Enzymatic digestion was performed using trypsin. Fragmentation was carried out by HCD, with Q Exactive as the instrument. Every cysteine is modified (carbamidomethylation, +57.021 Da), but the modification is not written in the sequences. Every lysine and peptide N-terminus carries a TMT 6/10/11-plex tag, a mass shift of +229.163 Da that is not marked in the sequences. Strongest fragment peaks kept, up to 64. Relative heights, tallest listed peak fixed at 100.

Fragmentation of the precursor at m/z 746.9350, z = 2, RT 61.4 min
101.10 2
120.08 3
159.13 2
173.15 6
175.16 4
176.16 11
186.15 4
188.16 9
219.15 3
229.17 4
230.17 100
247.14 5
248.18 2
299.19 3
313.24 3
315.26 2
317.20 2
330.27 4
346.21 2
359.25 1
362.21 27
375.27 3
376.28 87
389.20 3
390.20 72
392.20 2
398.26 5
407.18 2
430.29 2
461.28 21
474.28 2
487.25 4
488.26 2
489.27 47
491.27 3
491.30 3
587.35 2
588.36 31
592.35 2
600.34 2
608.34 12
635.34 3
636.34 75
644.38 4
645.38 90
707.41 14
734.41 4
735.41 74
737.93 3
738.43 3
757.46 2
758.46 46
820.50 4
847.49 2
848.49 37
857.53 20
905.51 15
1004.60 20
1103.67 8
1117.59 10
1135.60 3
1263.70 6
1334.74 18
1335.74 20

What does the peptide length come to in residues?
The peptide is 9 residues long.

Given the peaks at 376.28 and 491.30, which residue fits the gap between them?
Difference 115.02, in line with aspartate (D) (residue mass 115.03).

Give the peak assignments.
230.17 -> tag ion, 645.38 -> y4, 376.28 -> y1, 636.34 -> b3, 735.41 -> b4, 390.20 -> b1, 489.27 -> b2, 758.46 -> y5, 848.49 -> b5, 588.36 -> y3, 362.21 -> a1, 461.28 -> a2, 857.53 -> y6, 1004.60 -> y7, 905.51 -> b6, 707.41 -> a4, 608.34 -> a3, 1117.59 -> b8, 1103.67 -> y8, 247.14 -> int. VF, 820.50 -> a5, 491.30 -> y2, 120.08 -> Imm-F, 738.43 -> precursor-NH3^2, 737.93 -> precursor-H2O^2, 219.15 -> int. VF-CO, 346.21 -> int. VFV, 474.28 -> y2-NH3, 359.25 -> y1-NH3

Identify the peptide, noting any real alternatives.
{"CVFVIGPDK": "99%"}

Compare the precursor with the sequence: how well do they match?
The error is +2.0 ppm, given a calculated m/z of 746.9335.